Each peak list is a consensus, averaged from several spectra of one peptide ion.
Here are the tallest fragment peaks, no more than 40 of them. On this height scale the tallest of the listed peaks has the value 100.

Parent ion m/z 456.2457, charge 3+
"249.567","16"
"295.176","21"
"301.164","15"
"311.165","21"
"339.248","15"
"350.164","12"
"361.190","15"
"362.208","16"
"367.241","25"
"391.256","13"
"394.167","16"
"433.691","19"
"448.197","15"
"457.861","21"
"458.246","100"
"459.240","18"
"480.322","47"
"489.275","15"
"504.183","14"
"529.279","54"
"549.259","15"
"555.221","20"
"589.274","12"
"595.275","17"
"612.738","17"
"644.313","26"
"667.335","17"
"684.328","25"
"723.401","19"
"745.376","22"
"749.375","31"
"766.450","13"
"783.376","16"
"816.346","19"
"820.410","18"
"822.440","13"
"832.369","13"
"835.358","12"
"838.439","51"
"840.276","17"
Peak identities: a3 at 339.248, y2 at 361.190, b7++ at 362.208, b3 at 367.241, y3 at 458.246, b4 at 480.322, y4 at 529.279, y5 at 644.313, b7 at 723.401, y7 at 816.346, b8-H2O at 820.410, b8 at 838.439
Interpretation: RPLLAGDDAPWR
Posterior probability: 0.99
Backbone bonds with an ion: 7 of 11
Residues whose order the peaks leave open: R1-L3, G6-D7, W11-R12

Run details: Organism: Zea mays. Tandem mass spectra were obtained by CID.